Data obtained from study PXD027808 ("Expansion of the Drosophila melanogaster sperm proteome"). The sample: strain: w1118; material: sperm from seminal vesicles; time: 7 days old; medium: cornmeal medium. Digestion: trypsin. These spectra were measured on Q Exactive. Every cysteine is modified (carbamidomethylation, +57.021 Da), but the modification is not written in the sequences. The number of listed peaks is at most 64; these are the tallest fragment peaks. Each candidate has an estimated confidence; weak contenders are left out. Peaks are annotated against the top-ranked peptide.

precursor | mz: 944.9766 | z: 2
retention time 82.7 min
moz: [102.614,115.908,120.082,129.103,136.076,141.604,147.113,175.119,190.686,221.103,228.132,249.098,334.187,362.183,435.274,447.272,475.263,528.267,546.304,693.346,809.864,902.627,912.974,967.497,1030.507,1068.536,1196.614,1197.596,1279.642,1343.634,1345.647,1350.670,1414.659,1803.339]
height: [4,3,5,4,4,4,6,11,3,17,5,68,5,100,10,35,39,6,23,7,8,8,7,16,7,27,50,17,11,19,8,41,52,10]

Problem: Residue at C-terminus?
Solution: R, arginine.

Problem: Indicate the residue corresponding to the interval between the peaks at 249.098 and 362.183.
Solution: The spacing comes out at 113.085. That corresponds to leucine or isoleucine (L/I), residue mass 113.084.

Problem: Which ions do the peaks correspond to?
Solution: 120.08: imm F; 175.12: y(1); 221.10: a(2); 228.13: int NI; 249.10: b(2); 334.19: a(3); 362.18: b(3); 435.27: y(3); 447.27: a(4); 475.26: b(4); 546.30: b(5); 693.35: b(6); 912.97: prec-CH4SO 2+; 967.50: y(8); 1068.54: y(9); 1196.61: y(11); 1279.64: y(12)-CH4SO; 1343.63: y(12); 1414.66: y(13)

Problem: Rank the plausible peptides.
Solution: (pyro)-QHLIAM(ox)GATSSMNIFLR
Match confidence: firm, 99%

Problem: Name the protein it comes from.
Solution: Male fertility factor kl3 (kl-3, A8Y5B7), residues 4346 to 4362.

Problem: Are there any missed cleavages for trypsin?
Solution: The peptide contains none.

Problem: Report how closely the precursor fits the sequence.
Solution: The m/z should be 944.9740 in theory, so the error is +2.7 ppm.

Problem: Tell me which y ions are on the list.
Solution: y1, y3, y8, y9, y11, y12 and y13.